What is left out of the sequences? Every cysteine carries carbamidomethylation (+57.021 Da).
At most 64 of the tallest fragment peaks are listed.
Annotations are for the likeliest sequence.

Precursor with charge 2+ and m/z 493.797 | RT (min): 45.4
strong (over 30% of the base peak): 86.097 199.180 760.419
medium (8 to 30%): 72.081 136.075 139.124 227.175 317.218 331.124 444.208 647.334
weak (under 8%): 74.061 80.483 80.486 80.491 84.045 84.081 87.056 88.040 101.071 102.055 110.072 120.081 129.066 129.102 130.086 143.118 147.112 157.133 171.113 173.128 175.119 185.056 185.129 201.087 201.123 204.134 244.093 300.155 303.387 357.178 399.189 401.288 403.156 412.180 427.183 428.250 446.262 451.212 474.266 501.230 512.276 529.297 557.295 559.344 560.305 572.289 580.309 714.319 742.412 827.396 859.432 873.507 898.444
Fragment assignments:
y(1) +K 147.112
y(2) +G 204.134
y(3) +L 317.218
y(4) +E 446.262
y(5) +N 560.305
y(6) +S 647.334
y(7) +I 760.419
y(8) +L 873.507
b(2) +LL 227.175
y(1)-H2O 129.102
y(1)-NH3 130.086
y(4)-H2O 428.250
y(7)-H2O 742.412
a(2) 199.180
internal LG-CO 143.118
internal LG 171.113
internal IS-CO 173.128
internal IS 201.123
internal NE 244.093
internal ELG 300.155
internal SNE 331.124
internal NEL 357.178
internal ISNE 444.208
imm. E-H2O 84.045
imm. K-NH3 84.081
imm. L/I 86.097
imm. N 87.056
imm. E 102.055
Peptide candidates:
* LLISNELGK, near certain, 99%
Modified residues: none
Molecular formula: C44H79N11O14
Calculated monoisotopic mass: 985.5808 Da
Matched intensity: 76%
Bond coverage: 8 of 8
Protein: Titin (A0A5K4F423)
Location: 2743-2751
Species: Schistosoma mansoni
Residues whose order the peaks leave open: none

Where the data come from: The sample was taken from Schistosoma mansoni. Sample details: material: esophageal fragment of adult worm; time: adult, 45 days after mouse infection. Proteins were cut into peptides with trypsin. Mass spectrometer: Q Exactive HF.